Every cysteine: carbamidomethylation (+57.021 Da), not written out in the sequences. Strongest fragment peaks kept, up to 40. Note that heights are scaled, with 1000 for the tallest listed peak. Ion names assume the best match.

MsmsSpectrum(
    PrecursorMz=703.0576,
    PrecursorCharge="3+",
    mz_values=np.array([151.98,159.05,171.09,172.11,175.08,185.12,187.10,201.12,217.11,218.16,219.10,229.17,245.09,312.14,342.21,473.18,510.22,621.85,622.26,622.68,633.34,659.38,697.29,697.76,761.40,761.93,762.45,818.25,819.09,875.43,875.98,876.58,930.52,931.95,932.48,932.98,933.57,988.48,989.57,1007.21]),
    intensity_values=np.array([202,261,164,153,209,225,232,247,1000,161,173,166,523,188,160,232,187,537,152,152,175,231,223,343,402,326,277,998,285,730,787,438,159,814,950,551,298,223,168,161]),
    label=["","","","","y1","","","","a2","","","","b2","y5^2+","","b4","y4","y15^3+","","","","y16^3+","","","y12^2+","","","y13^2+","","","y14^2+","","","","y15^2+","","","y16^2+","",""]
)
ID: MLLDIKTRLEQE[+14.0157]IATYR
Posterior probability: 0.40
Other contenders: MLLDIKTRLE[+14.0157]QEIATYR [0.25]; MLLDIKTR[+14.0157]LEQEIATYR [0.20]; other [0.15]
These differ only in where the modification sits.

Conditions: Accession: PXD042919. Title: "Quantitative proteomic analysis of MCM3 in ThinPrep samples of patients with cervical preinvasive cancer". Organism(s): Homo sapiens. The sample: material: cervical cytology cells (ThinPrep liquid-based sample); method: Orbitrap Fusion Lumos, DDA. Protein cleavage by trypsin. Fragment m/z values are accurate only to about 0.5.